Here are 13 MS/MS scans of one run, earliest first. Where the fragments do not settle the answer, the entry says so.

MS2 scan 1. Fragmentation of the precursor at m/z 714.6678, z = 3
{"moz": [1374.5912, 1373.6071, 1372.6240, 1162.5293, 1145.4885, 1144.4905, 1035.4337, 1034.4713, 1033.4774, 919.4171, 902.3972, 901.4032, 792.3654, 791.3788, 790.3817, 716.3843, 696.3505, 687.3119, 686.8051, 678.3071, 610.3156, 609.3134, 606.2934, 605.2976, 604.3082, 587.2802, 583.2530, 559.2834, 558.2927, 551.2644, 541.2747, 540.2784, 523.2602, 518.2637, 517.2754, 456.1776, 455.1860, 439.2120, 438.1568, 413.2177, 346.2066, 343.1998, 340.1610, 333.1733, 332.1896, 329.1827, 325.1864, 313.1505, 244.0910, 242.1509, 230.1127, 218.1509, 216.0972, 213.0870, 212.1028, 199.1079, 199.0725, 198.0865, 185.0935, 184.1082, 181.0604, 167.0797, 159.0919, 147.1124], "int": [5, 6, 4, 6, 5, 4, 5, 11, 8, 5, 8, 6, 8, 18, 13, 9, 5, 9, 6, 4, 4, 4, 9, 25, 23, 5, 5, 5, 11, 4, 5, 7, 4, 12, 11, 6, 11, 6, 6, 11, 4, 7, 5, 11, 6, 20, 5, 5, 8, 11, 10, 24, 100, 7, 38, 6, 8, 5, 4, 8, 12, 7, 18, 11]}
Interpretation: SQIQTPNPNQDQWSGQN(deam)AK - 0.65 or SQIQTPNPNQDQ(deam)WSGQNAK - 0.10 or SQIQTPNPNQDQWSGQ(deam)NAK - 0.10
The doubt is over which residue is modified.
Source protein: Semenogelin-2 (SEMG2, Q02383)
Location: 506-524
Fragment annotation, taking the likeliest candidate: 216.0972 -> b2; 212.1028 -> internal PN; 605.2976 -> y6; 218.1509 -> y2; 329.1827 -> b3; 791.3788 -> y7; 159.0919 -> imm(W); 518.2637 -> y5; 558.2927 -> b5; 333.1733 -> y3; 147.1124 -> y1; 242.1509 -> internal QI; 1034.4713 -> y9; 230.1127 -> internal QT; 687.3119 -> y12^2+; 184.1082 -> internal PN-28; 902.3972 -> y8-17; 199.0725 -> b2-17; 343.1998 -> internal IQT; 540.2784 -> b5-18; 901.4032 -> y8-18; 199.1079 -> internal TP; 1162.5293 -> y10; 1373.6071 -> y12; 541.2747 -> b5-17; 919.4171 -> y8; 1145.4885 -> y10-17; 325.1864 -> internal IQT-18; 583.2530 -> internal PNQDQ; 313.1505 -> internal TPN; 198.0865 -> b2-18; 340.1610 -> internal PNQ; 587.2802 -> y6-18; 1144.4905 -> y10-18; 678.3071 -> y12-18^2+; 551.2644 -> internal PNPNQ

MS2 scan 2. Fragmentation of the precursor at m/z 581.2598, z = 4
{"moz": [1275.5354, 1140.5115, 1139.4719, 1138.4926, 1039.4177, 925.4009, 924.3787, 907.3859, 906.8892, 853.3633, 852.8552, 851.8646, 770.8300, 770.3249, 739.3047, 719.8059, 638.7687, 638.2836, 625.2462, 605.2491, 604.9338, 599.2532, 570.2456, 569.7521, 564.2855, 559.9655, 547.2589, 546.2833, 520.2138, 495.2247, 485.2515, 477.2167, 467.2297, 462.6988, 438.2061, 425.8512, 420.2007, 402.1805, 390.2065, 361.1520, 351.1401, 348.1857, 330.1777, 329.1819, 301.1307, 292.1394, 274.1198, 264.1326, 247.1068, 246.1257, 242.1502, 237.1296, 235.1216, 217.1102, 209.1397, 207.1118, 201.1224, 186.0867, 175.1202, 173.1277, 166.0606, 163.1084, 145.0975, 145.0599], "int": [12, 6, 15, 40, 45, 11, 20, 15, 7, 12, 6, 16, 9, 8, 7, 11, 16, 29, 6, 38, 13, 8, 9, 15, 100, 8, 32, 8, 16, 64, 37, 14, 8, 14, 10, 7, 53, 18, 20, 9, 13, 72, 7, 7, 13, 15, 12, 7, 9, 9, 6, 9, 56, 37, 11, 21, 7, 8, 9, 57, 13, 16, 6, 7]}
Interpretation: GSFSIQYTYHVDAND(-h2o)HDQSR - 0.45 or GSFSIQYTYHVDANDHD(-h2o)QSR - 0.45
The doubt is over which residue is modified.
Source protein: Semenogelin-1 (SEMG1, P04279)
Location: 61-80
Fragment annotation, taking the likeliest candidate: 1039.4177 -> y9; 1138.4926 -> y10; 638.2836 -> y11^2+; 924.3787 -> y8; 390.2065 -> y3; 851.8646 -> y14^2+; 520.2138 -> y9^2+; 569.7521 -> y10^2+; 907.3859 -> y15-17^2+; 462.6988 -> y8^2+; 274.1198 -> b3-18; 853.3633 -> y7; 1275.5354 -> y11; 719.8059 -> y12^2+; 361.1520 -> b4-18; 247.1068 -> y6^3+; 770.8300 -> y13^2+ iso1; 175.1202 -> y1; 770.3249 -> y13^2+; 329.1819 -> internal SIQ; 739.3047 -> y6; 425.8512 -> y11^3+; 264.1326 -> a3; 906.8892 -> y15-18^2+; 145.0599 -> b2

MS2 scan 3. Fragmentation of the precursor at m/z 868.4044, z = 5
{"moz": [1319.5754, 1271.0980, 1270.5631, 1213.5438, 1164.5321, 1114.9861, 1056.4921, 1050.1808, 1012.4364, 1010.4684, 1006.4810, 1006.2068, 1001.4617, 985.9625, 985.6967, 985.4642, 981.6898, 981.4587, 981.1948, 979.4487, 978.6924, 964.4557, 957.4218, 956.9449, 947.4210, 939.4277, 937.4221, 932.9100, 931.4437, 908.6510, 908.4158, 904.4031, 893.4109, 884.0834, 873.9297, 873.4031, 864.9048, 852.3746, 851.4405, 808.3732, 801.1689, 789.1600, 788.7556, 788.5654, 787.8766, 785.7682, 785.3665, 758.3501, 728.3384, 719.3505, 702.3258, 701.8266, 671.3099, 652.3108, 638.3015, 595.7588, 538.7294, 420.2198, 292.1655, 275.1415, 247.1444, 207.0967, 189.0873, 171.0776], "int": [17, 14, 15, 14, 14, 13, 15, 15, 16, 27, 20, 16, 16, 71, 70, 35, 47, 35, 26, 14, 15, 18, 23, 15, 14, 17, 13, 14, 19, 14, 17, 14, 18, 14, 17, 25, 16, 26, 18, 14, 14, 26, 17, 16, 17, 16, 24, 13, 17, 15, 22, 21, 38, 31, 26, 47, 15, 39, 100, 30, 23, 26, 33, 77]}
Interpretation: YKQESSESHNIVITEHEVAQDDHLTQQYN(-nh3)EDRNPIST - 0.15 or YKQESSESHNIVITEHEVAQDDHLTQQ(-nh3)YNEDRNPIST - 0.10 or YKQESSESHNIVITEHEVAQDDHLTQQYNEDRN(-nh3)PIST - 0.05
The doubt is over which residue is modified.
Fragment annotation, taking the likeliest candidate: 292.1655 -> b2; 595.7588 -> b10^2+; 420.2198 -> b3; 671.3099 -> b17^3+; 189.0873 -> y2-18; 652.3108 -> b11^2+; 275.1415 -> b4^2+; 1010.4684 -> y9-18; 852.3746 -> b7; 207.0967 -> y2; 785.3665 -> y7-17; 957.4218 -> y16^2+; 702.3258 -> b12^2+ iso1; 701.8266 -> b12^2+; 1006.4810 -> b17^2+; 931.4437 -> y8; 964.4557 -> b25^3+; 1319.5754 -> y11; 864.9048 -> b15-17^2+; 1050.1808 -> y27^3+; 538.7294 -> b9^2+; 1270.5631 -> b22^2+; 979.4487 -> y25^3+

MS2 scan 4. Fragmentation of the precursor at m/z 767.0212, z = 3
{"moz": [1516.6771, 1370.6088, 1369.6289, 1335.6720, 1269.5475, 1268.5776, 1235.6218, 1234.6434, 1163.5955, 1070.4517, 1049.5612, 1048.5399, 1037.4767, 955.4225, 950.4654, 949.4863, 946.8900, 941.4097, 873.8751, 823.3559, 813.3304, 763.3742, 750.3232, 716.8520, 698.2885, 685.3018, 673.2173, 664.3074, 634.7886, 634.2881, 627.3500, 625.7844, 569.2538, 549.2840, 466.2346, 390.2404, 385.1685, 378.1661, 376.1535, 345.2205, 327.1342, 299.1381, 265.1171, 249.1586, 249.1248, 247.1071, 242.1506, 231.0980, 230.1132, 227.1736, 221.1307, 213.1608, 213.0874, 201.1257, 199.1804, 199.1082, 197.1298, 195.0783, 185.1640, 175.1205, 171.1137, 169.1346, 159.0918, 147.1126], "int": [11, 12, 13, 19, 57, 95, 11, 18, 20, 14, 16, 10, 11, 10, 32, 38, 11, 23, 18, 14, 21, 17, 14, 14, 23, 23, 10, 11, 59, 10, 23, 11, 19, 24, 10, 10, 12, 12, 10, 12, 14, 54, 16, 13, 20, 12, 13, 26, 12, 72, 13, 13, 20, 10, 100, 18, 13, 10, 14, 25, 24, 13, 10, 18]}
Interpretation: LLYYTEFTPTEKDEYAC(cam)R - 0.99
Elemental formula: C104H151N23O34S
Calculated mass: 2298.0515 Da
Matched intensity: 60%
Source protein: Beta-2-microglobulin (B2M, P61769)
Location: 84-101
Residues whose order the peaks leave open: P9-T10, Y15-C17
Fragment annotation: 199.1804 -> a2; 1268.5776 -> y10; 227.1736 -> b2; 634.7886 -> y10^2+; 299.1381 -> internal YY-28; 231.0980 -> internal TE; 175.1205 -> y1; 171.1137 -> internal TP-28; 941.4097 -> y7; 685.3018 -> y11^2+; 698.2885 -> y5; 813.3304 -> y6; 213.0874 -> internal TE-18; 249.1248 -> internal FT; 569.2538 -> y4; 199.1082 -> internal TP; 873.8751 -> y14^2+; 265.1171 -> internal YT; 823.3559 -> y13^2+; 750.3232 -> y12-17^2+; 327.1342 -> internal YY; 1070.4517 -> y8; 1369.6289 -> y11; 221.1307 -> internal FT-28; 378.1661 -> internal TEF; 247.1071 -> internal YT-18; 946.8900 -> y15-17^2+; 1516.6771 -> y12; 625.7844 -> y10-18^2+; 390.2404 -> b3; 955.4225 -> y15^2+

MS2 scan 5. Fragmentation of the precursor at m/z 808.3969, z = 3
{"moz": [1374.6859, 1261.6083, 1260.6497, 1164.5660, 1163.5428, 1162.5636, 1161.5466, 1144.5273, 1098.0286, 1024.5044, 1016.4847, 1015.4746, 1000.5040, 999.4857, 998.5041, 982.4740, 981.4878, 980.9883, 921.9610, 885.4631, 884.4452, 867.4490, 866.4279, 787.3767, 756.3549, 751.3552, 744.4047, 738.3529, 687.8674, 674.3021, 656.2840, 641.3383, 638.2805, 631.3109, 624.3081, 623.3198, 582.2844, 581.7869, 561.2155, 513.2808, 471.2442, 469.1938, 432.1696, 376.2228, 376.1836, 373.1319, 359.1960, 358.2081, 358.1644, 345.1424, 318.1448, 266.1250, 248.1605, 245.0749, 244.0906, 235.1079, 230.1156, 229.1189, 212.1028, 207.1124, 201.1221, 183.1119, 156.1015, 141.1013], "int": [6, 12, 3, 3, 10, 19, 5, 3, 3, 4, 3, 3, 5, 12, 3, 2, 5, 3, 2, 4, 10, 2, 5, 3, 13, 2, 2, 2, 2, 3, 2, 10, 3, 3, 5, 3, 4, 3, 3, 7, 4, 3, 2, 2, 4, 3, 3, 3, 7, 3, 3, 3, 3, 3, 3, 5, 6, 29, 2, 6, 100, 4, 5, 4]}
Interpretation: unassigned

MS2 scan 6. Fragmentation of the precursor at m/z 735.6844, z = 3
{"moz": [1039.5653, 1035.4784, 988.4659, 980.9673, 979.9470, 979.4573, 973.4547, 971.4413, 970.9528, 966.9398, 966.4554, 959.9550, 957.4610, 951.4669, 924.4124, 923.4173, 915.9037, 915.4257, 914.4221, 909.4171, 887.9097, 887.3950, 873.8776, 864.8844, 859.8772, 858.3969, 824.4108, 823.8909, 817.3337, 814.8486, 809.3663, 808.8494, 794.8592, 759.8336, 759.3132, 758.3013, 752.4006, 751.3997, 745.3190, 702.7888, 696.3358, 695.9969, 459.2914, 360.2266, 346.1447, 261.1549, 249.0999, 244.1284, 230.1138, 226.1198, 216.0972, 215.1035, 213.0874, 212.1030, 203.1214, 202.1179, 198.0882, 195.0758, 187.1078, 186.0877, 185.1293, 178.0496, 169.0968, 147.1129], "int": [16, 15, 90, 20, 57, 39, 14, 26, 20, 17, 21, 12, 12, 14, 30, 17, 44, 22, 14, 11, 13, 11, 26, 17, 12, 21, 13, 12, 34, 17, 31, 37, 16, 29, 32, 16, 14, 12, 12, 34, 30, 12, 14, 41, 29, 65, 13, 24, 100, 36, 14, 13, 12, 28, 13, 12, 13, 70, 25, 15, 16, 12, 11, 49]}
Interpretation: TQGGSQSSYVLQTEELVVNK with a potassium ion in place of a proton (+37.956 Da) (unlocalised) - 0.40
Fragment annotation: 230.1138 -> b2; 988.4659 -> y18^2+; 261.1549 -> y2; 979.9470 -> y18-17^2+; 147.1129 -> y1; 360.2266 -> y3; 979.4573 -> y18-18^2+; 212.1030 -> b2-18; 244.1284 -> y2-17; 951.4669 -> y8-18; 459.2914 -> y4; 959.9550 -> y17^2+; 202.1179 -> a2; 823.8909 -> y14^2+; 213.0874 -> b2-17

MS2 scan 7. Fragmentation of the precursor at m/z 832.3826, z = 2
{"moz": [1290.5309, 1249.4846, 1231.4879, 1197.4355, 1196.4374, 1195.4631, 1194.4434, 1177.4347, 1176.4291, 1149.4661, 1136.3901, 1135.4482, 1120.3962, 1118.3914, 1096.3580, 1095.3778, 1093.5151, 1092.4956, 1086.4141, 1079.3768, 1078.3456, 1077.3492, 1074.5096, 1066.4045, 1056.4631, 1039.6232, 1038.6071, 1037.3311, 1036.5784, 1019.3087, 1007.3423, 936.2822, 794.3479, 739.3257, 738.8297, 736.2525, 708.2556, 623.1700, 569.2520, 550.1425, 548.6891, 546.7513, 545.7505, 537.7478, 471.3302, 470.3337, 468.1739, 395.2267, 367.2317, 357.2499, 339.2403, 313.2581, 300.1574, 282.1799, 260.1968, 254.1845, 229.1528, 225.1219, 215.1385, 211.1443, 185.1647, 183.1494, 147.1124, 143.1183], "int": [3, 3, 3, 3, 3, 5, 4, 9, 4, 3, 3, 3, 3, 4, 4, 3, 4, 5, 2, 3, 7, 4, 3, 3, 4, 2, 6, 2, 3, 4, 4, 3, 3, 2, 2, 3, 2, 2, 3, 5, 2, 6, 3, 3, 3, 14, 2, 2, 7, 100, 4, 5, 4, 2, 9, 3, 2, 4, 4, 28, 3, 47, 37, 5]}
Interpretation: ELGIC(cam)PDDAAVIPIK and an iron(III) ion in place of three protons (+52.911 Da), position not fixed by the fragments - 0.40
Fragment annotation: 357.2499 -> y3; 183.1494 -> internal IP-28; 147.1124 -> y1; 211.1443 -> internal IP; 470.3337 -> y4; 260.1968 -> y2; 225.1219 -> b2-18; 1176.4291 -> b11-18; 1194.4434 -> b11; 300.1574 -> b3; 1077.3492 -> b10-18; 339.2403 -> y3-18; 215.1385 -> a2; 537.7478 -> y10-17^2+; 1095.3778 -> b10; 395.2267 -> b4-18

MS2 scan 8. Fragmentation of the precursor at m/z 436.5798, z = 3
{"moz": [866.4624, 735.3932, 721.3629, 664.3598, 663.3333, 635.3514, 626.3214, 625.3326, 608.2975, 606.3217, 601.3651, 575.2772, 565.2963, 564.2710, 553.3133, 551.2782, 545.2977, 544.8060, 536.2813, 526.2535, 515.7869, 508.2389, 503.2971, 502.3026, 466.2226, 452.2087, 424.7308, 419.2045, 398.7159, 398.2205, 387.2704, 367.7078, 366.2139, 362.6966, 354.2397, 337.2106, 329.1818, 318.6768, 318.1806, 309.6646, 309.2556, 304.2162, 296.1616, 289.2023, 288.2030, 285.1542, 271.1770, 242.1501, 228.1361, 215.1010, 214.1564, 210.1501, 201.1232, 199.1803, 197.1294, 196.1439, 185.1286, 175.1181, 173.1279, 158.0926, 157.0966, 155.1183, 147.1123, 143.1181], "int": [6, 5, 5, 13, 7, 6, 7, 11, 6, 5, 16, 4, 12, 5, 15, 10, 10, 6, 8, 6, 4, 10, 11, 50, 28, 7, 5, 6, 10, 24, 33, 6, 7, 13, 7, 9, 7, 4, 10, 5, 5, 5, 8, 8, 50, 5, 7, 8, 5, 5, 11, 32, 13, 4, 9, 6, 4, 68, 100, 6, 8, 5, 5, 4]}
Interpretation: TVQIAAVVDVIR plus an aluminium ion in place of three protons (+23.958 Da), site not determined - 0.90
Source protein: Prolactin-inducible protein (PIP, P12273)
Location: 107-118
Fragment annotation: 173.1279 -> a2; 175.1181 -> y1; 288.2030 -> y2; 387.2704 -> y3; 398.2205 -> y7^2+; 201.1232 -> b2; 362.6966 -> y6^2+; 214.1564 -> internal QI-28; 625.3326 -> y5; 508.2389 -> y4-18; 545.2977 -> y10-18^2+; 242.1501 -> internal QI; 271.1770 -> y2-17; 329.1818 -> b3; 866.4624 -> y8; 526.2535 -> y4; 608.2975 -> y5-17; 158.0926 -> y1-17; 228.1361 -> internal VQ; 424.7308 -> y8-18^2+; 185.1286 -> internal IA

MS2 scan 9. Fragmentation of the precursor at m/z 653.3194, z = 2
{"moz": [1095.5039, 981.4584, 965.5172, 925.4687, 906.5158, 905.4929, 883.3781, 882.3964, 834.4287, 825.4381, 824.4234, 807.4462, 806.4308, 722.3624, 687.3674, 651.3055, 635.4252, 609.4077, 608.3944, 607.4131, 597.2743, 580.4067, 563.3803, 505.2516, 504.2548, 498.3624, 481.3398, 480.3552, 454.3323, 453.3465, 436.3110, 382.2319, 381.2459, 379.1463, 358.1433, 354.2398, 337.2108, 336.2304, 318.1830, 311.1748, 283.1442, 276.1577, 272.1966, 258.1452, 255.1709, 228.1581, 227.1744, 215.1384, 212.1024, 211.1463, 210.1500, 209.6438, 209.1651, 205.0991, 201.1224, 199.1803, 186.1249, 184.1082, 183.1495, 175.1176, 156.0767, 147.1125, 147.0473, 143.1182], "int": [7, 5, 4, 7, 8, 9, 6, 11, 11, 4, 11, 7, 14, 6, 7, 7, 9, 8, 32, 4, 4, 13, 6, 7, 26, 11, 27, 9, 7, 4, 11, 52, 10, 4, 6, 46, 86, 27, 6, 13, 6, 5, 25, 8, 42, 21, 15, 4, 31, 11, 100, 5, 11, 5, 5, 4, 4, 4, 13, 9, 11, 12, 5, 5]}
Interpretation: LPNVC(cam)AFPMEK - 0.90
Elemental formula: C58H92N14O16S2
Calculated mass: 1304.6257 Da
Matched intensity: 11%
Source protein: Kunitz-type protease inhibitor 3 (SPINT3, P49223)
Location: 32-42
Residues whose order the peaks leave open: L1-P2, A6-F7, P8-M9
Fragment annotation: 504.2548 -> y4; 183.1495 -> a2; 147.1125 -> y1; 882.3964 -> y7; 211.1463 -> b2; 258.1452 -> y2-18; 1095.5039 -> y9; 722.3624 -> y6; 981.4584 -> y8; 276.1577 -> y2

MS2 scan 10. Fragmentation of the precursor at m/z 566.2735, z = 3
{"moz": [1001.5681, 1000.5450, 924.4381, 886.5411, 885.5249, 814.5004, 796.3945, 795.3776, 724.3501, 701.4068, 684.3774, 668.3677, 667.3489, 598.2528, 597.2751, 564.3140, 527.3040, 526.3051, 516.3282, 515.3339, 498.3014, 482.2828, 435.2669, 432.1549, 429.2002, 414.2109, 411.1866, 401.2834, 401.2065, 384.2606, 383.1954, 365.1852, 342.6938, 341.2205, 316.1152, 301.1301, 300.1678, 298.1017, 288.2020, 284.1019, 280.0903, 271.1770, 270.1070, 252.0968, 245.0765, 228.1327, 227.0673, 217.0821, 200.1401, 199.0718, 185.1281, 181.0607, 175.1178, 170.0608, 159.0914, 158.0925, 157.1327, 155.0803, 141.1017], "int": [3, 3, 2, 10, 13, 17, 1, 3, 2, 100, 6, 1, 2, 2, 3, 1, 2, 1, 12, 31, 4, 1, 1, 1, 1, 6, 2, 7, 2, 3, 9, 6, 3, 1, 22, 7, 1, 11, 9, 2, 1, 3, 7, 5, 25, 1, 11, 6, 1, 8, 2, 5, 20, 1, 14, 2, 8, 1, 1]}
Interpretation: C(pam)STSPLLEAC(cam)EFLR - 0.35
Fragment annotation: 175.1178 -> y1; 288.2020 -> y2; 271.1770 -> y2-17; 795.3776 -> y6; 724.3501 -> y5; 924.4381 -> y7; 158.0925 -> y1-17; 435.2669 -> y3; 564.3140 -> y4; 432.1549 -> b4-18

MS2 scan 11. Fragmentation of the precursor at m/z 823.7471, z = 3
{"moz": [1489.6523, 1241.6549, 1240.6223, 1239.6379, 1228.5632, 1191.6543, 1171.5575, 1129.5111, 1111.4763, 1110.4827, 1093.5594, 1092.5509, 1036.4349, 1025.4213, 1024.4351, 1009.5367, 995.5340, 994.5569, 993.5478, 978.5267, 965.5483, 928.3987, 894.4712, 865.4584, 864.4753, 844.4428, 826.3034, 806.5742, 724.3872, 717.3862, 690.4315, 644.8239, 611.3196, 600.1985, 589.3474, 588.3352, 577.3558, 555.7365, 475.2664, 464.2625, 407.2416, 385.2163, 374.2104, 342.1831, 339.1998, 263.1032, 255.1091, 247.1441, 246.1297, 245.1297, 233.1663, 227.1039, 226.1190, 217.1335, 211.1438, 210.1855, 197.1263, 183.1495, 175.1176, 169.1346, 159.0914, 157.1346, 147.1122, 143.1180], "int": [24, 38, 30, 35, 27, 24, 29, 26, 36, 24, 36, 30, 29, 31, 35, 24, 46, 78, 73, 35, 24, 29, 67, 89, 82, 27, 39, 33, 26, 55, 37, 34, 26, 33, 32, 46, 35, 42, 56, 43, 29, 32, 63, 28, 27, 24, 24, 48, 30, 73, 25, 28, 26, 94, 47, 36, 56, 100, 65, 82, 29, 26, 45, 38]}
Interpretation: AVVHGILM(ox)GVPVPFPIPEPDGC(cam)K with an aluminium ion in place of three protons (+23.958 Da) (unlocalised) - 0.40
Fragment annotation: 994.5569 -> b10 iso1; 993.5478 -> b10; 894.4712 -> b9; 147.1122 -> y1; 464.2625 -> b5; 826.3034 -> y7; 143.1180 -> a2; 690.4315 -> b7; 577.3558 -> b6; 600.1985 -> y5; 407.2416 -> b4; 1036.4349 -> y9

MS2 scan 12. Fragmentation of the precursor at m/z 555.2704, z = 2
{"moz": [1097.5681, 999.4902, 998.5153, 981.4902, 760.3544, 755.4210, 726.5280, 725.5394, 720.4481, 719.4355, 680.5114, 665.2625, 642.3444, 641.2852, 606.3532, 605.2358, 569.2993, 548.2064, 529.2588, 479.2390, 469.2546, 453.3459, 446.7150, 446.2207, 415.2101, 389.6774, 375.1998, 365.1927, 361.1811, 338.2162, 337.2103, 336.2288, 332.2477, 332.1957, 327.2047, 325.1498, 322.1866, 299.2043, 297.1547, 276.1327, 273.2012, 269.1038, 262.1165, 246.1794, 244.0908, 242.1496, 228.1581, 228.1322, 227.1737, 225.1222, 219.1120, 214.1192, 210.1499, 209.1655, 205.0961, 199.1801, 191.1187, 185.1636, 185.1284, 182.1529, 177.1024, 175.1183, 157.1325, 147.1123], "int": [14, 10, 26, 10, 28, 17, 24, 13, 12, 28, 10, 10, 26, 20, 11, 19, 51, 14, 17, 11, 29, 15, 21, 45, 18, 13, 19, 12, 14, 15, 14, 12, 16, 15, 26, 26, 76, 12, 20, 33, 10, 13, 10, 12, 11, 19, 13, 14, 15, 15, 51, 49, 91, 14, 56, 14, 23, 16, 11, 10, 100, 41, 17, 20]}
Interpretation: FALLGDFFR plus an aluminium ion in place of three protons (+23.958 Da), site not determined - 0.90
Source protein: Cathelicidin antimicrobial peptide (CAMP, P49913)
Location: 132-140
Fragment annotation: 322.1866 -> y2; 219.1120 -> b2; 446.2207 -> y7^2+; 175.1183 -> y1; 469.2546 -> y3; 191.1187 -> a2; 641.2852 -> b6; 332.1957 -> b3; 389.6774 -> y6^2+; 665.2625 -> y5

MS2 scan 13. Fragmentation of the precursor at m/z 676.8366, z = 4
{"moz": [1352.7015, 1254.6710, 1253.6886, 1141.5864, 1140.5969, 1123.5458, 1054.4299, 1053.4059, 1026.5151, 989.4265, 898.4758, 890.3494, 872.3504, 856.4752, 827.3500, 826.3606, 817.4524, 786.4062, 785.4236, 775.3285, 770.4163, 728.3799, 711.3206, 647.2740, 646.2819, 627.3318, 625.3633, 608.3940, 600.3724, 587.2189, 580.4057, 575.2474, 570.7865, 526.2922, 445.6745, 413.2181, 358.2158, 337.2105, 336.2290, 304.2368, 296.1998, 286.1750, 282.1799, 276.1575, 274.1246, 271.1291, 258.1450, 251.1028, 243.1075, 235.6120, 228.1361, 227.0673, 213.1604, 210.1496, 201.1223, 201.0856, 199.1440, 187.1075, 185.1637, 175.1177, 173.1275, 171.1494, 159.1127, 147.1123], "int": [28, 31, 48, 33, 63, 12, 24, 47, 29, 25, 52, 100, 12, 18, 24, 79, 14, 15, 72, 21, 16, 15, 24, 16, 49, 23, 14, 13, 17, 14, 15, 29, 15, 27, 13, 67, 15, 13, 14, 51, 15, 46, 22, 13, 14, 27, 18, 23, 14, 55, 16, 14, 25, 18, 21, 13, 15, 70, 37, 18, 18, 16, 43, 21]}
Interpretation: R(me)M(ox)PC(cam)AEDYLSVVLNQLC(cam)VLHEK - 0.85
Elemental formula: C116H190N32O36S3
Calculated mass: 2703.3183 Da
Matched intensity: 40%
Source protein: Albumin (ALB, P02768)
Location: 469-490
Residues whose order the peaks leave open: R1-C4, L9-V12, N14-Q15, L16-C17
Fragment annotation: 890.3494 -> b7; 413.2181 -> y3; 1140.5969 -> y9; 898.4758 -> y7; 646.2819 -> b5; 1253.6886 -> y10; 1053.4059 -> b8; 286.1750 -> internal SVV; 575.2474 -> b4; 526.2922 -> y4; 711.3206 -> b6-64; 627.3318 -> y10^2+; 147.1123 -> y1; 775.3285 -> b6; 258.1450 -> y2-18; 570.7865 -> y9^2+; 625.3633 -> y5; 817.4524 -> y14-18^2+; 276.1575 -> y2; 445.6745 -> b7^2+; 872.3504 -> b7-18; 1123.5458 -> y9-17

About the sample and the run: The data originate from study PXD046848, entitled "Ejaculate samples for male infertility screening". Taxonomy: Homo sapiens. The sample: material: seminal plasma; clinical group: healthy normozoospermic fertile. Proteolytic enzyme: trypsin. Measured on Q Exactive HF.